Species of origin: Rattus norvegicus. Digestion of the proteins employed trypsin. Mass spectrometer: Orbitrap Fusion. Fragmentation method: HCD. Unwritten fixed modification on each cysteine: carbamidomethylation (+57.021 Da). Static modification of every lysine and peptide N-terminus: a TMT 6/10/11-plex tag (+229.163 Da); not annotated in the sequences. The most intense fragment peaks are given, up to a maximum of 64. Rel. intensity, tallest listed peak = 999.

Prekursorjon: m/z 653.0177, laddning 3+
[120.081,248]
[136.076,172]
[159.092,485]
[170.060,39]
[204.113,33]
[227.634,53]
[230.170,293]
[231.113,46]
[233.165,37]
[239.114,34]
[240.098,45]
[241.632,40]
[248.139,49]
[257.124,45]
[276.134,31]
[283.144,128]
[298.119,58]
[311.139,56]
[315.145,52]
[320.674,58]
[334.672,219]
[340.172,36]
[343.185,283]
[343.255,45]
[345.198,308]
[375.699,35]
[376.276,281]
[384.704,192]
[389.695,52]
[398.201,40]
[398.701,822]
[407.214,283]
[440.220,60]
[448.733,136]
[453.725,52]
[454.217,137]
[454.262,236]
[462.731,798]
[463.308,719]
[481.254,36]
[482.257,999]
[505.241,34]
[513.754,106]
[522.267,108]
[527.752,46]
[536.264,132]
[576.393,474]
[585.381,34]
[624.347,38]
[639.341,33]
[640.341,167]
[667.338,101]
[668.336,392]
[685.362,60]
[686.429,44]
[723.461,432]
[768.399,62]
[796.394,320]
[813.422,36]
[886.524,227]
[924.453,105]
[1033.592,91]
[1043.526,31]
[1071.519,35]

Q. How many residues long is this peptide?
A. Residue count: 11.

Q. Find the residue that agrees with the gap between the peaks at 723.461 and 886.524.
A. Gap of 163.063 observed, consistent with residue mass 163.063 for tyrosine (Y).

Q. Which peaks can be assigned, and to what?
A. 376.276 y_1 +K; 463.308 y_2 +S; 576.393 y_3 +L; 723.461 y_4 +F; 886.524 y_5 +Y; 1033.592 y_6 +F; 345.198 b_1 +D; 482.257 b_2 +H; 241.632 b_2²⁺; 668.336 b_3 +W; 334.672 b_3²⁺; 796.394 b_4 +Q; 398.701 b_4²⁺; 924.453 b_5 +Q; 462.731 b_5²⁺; 1071.519 b_6 +F; 536.264 b_6²⁺; 389.695 b_4-H2O²⁺; 453.725 b_5-H2O²⁺; 454.217 b_5-NH3²⁺; 527.752 b_6-NH3²⁺; 454.262 a_2; 640.341 a_3; 768.399 a_4; 1043.526 a_6; 248.139 int(QF-CO); 257.124 int(QQ); 276.134 int(QF); 283.144 int(FY-CO); 311.139 int(FY); 315.145 int(WQ); 120.081 Imm-F; 136.076 Imm-Y; 159.092 Imm-W; 230.170 cleaved tag

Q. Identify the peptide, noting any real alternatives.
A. DHWQQFYFLSK, very strong

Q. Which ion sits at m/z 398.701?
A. The annotation at m/z 398.701 is b_4²⁺, which stands for the first 4 residues (DHWQ), charge 2+.

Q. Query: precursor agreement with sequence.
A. Computed m/z 653.0173, giving +0.7 ppm error.

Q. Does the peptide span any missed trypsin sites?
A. Count: 0.

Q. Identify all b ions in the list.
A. b1, b2, b3, b4, b5 and b6.